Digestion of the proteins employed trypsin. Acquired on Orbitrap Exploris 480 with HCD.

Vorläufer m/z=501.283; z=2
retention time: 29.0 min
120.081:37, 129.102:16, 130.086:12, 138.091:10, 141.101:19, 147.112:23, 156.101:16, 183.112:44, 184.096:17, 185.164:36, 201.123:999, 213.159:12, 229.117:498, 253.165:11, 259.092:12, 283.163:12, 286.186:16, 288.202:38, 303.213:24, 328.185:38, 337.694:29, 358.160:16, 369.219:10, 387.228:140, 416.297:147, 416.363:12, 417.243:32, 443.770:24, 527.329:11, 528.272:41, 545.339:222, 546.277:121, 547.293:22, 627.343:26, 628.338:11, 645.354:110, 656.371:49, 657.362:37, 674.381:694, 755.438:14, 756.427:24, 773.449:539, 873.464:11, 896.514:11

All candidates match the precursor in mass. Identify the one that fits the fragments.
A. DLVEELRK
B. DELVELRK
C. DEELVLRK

Select A (DLVEELRK). For the b and y ions, the match counts are 11 for A, 6 for B and 4 for C.

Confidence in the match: very strong, 99%
Peak identities: 147.112 is y1, 303.213 is y2, 416.297 is y3, 545.339 is y4, 674.381 is y5, 337.694 is y5(2+), 773.449 is y6, 387.228 is y6(2+), 443.770 is y7(2+), 229.117 is b2, 328.185 is b3, 129.102 is y1-H2O, 130.086 is y1-NH3, 286.186 is y2-NH3, 527.329 is y4-H2O, 656.371 is y5-H2O, 755.438 is y6-H2O, 756.427 is y6-NH3, 201.123 is a2, 185.164 is int(LV-CO), 213.159 is int(LV), 259.092 is int(EE), 358.160 is int(VEE)